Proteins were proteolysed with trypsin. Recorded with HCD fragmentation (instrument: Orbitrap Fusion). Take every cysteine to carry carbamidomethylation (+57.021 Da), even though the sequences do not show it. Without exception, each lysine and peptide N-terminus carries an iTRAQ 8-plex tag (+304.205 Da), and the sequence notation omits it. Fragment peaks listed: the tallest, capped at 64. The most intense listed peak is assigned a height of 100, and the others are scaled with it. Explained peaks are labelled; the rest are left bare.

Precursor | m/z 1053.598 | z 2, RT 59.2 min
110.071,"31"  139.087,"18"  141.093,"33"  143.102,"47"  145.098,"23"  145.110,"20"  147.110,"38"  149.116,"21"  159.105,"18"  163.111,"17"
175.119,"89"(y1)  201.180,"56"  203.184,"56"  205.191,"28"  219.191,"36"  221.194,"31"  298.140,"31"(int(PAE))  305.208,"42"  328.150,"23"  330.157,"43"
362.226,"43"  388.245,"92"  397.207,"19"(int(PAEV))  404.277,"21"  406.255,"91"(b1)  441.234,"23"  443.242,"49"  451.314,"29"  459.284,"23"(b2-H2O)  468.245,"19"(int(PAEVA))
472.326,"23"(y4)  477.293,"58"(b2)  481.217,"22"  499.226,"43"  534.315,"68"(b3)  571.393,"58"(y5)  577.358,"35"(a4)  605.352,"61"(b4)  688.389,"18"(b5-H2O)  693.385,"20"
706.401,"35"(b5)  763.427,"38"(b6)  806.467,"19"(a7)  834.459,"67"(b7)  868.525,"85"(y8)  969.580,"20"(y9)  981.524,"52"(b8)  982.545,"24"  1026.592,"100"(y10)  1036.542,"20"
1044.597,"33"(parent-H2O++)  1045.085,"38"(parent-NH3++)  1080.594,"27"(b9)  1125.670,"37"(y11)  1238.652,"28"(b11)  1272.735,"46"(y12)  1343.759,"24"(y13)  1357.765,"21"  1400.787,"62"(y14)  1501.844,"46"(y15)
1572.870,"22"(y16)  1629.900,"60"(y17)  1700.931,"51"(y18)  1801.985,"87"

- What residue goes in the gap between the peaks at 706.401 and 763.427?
  Gap 57.026: glycine (G), residue mass 57.021.

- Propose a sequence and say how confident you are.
  TAGATGAFVGTPAEVALIR [confident]

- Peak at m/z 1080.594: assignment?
  The peak at m/z 1080.594 is the ion b9, which here means the first 9 residues (TAGATGAFV), charge 1+.

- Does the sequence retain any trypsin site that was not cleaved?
  No missed cleavages.

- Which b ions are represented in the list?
  b1, b2, b3, b4, b5, b6, b7, b8, b9 and b11.